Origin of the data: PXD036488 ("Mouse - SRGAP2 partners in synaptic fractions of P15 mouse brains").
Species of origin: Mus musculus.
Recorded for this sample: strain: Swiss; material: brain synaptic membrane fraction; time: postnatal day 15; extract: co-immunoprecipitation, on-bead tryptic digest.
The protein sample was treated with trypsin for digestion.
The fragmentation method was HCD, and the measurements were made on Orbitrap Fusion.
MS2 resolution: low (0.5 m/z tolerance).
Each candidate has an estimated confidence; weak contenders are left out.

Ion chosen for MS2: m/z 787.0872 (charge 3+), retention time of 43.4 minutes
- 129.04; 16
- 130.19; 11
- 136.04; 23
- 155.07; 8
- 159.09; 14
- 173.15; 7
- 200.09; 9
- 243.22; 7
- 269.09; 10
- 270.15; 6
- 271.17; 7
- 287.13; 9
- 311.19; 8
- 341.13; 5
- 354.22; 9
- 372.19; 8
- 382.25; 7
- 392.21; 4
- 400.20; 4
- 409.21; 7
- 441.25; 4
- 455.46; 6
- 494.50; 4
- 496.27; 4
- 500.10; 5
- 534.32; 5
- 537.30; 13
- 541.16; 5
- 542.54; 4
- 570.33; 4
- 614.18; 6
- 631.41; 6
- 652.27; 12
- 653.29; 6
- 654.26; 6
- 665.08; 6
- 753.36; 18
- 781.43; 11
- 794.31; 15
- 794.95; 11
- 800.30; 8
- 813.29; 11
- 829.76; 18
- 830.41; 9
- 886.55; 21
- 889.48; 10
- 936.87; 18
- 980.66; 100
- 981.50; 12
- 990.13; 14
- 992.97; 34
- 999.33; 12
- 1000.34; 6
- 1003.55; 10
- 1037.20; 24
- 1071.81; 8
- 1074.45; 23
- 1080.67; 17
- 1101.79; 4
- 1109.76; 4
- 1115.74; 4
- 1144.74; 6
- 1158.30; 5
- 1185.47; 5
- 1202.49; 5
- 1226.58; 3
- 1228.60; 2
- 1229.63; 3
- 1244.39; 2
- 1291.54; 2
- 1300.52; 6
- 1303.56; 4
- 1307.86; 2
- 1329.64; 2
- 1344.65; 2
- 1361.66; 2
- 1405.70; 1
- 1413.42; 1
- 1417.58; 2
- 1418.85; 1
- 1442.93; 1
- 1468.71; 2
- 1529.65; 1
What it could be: {"AGASISTLAGLSLREGEDQKEVK": "99%"}
PTMs: none
Formula: C99H171N29O37
Monoisotopic mass: 2358.2391 Da
Precursor error: +0.3 ppm
Cleavages seen: 11 of 22
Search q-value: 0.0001
Fragment ions: b2+ (129.04) | b3+ (200.09) | b4-H2O+ (269.09) | b4+ (287.13) | a5+ (372.19) | b5-H2O+ (382.25) | b5+ (400.20) | b7-H2O+ (570.33) | y5+ (631.41) | p-H2O+++ (781.43) | y14++ (794.31) | y15++ (830.41) | y16++ (886.55) | y17++ (936.87) | y18++ (980.66) | b20++ (992.97) | y19++ (1037.20) | y20++ (1080.67) | y22++ (1144.74)